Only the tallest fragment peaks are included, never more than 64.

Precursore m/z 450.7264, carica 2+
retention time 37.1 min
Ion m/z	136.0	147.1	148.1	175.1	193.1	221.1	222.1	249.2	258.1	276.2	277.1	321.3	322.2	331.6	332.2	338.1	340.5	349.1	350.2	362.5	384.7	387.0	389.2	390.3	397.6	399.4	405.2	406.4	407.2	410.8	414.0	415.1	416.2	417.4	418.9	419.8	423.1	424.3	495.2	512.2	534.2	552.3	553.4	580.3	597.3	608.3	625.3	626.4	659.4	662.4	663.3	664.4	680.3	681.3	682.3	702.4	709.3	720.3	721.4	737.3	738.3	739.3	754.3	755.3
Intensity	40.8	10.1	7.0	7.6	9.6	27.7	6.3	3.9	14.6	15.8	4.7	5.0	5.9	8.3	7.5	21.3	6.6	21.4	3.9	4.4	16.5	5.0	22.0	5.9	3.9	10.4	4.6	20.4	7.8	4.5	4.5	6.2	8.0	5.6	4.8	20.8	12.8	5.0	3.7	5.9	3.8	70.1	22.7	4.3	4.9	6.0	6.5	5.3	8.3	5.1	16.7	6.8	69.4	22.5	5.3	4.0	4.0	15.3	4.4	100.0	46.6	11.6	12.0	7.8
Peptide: YGQYLEK
Match confidence: 0.99
Next best: none close
Modifications: none | Formula: C42H61N9O13 | Monoisotopic mass: 899.4389 Da | Explained intensity: 63% | Bonds covered: 6 of 6 | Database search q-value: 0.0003 | From protein: 5'-nucleotidase (ushA, Q5ZZQ6) | Position in protein: 665-671 | Neutral mass: 899.438 Da
Marked peaks:
- 147.1: y1 +K
- 276.2: y2 +E
- 389.2: y3 +L
- 552.3: y4 +Y
- 680.3: y5 +Q
- 737.3: y6 +G
- 221.1: b2 +YG
- 349.1: b3 +Q
- 512.2: b4 +Y
- 625.3: b5 +L
- 754.3: b6 +E
- 258.1: y2-H2O
- 534.2: y4-H2O
- 662.4: y5-H2O
- 663.3: y5-NH3
- 720.3: y6-NH3
- 495.2: b4-NH3
- 608.3: b5-NH3
- 193.1: a2
- 597.3: a5
- 350.2: b3 isotope
- 390.3: y3 isotope
- 553.4: y4 isotope
- 664.4: y5-NH3 isotope
- 681.3: y5 isotope
- 721.4: y6-NH3 isotope
- 738.3: y6 isotope

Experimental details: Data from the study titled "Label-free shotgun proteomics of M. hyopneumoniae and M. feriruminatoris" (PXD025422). Species in the dataset: Mesomycoplasma hyopneumoniae 232 and Mycoplasma feriruminatoris. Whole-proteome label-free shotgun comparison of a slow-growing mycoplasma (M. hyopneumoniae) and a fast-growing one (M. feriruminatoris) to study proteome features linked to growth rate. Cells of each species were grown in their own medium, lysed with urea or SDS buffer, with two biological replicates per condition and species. Experimental condition: strain: 232; material: cells; medium: Hayflick medium without glucose with 0.5% sodium pyruvate; time: 48 h growth. The enzyme used for digestion was trypsin. The peptide ions were fragmented by CID; the mass spectrometer was LTQ Orbitrap Velos. MS2 resolution: low (0.5 m/z tolerance).